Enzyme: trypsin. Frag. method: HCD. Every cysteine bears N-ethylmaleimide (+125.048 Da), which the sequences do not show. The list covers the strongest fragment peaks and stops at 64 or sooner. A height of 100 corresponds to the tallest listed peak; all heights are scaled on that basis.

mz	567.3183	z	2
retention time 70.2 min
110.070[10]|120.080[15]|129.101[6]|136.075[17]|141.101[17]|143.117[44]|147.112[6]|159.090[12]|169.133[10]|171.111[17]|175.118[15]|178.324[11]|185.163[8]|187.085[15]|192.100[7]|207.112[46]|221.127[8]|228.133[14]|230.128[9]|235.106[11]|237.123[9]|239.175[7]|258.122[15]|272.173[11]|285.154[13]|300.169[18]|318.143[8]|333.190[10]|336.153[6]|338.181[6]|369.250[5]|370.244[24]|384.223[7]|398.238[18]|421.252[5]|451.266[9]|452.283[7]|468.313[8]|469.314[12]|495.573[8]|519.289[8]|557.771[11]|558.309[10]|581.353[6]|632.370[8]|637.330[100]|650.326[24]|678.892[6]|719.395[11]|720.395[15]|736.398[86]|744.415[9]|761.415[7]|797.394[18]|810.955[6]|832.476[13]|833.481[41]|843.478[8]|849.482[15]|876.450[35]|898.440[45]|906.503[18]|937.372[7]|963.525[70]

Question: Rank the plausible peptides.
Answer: GLGGLVGELYR
How sure: 99%

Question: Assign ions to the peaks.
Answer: y1 175.118 | y2 338.181 | y3 451.266 | y5 637.330 | y6 736.398 | y7 849.482 | y8 906.503 | y9 963.525 | b2 171.111 | b3 228.133 | b4 285.154 | b5 398.238 | a2 143.117 | a5 370.244 | precursor-H2O^2 558.309 | Y immonium 136.075

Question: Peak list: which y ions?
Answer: y1, y2, y3, y5, y6, y7, y8 and y9.

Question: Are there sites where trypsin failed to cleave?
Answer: No missed cleavages.

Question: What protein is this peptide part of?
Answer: Autophagy-related protein 9 (RHTO0S_29e00518g, A0A061BRH8, Rhodotorula toruloides), residues 1082 to 1092 (not unique: other genes encoding it, 1).

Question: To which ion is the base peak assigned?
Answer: m/z 637.330 is y5: the last 5 residues (GELYR), charge 1+.